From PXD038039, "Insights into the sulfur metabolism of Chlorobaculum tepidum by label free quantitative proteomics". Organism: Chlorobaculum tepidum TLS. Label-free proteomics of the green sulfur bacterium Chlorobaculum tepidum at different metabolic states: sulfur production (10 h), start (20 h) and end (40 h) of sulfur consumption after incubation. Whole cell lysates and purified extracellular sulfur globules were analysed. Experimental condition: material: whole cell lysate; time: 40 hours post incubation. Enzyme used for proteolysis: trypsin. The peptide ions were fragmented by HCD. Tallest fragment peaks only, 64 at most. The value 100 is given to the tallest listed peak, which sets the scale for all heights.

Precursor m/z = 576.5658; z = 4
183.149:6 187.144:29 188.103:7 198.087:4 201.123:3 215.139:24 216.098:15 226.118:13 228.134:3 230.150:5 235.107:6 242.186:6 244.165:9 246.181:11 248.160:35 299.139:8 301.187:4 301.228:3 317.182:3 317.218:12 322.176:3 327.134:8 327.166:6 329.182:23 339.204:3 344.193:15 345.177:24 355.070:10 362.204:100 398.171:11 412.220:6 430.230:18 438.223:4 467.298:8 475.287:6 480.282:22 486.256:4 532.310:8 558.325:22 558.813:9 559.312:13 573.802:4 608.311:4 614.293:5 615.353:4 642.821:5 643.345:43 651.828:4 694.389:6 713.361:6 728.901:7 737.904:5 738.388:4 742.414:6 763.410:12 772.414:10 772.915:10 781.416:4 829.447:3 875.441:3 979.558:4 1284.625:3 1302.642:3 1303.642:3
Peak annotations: 246.18 -> y2+ +VK, 317.22 -> y3+ +A, 480.28 -> y4+ +Y, 643.35 -> y5+ +Y, 322.18 -> y5++, 742.41 -> y6+ +V, 829.45 -> y7+ +S, 242.19 -> b2+ +KL, 467.30 -> b4+ +PQ, 979.56 -> b9+, 558.81 -> b10++ +H, 615.35 -> b11++ +L, 694.39 -> b13++ +TG, 737.90 -> b14++ +S, 781.42 -> b15++ +S, 728.90 -> b14-H2O++, 772.41 -> b15-H2O++, 339.20 -> internal LPQ, 398.17 -> internal YYA, 559.31 -> b10++ M+1, 772.92 -> b15-H2O++ M+1
Proposed sequence: KLPQLGNIDHLTGSSVYYAVK
How sure: 99%
Lower-ranked matches: none close
Modified residues: none; Elemental formula: C105H167N27O31; Calculated mass: 2302.2321 Da; Precursor error: +0.9 ppm; Bonds covered: 12 of 20; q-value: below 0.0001; Source protein: Ferredoxin--NADP reductase (CT1512, Q8KCB2); Location: 136-156; Order not shown by the fragments: K1-L2, P3-Q4, L5-D9, T12-G13, V20-K21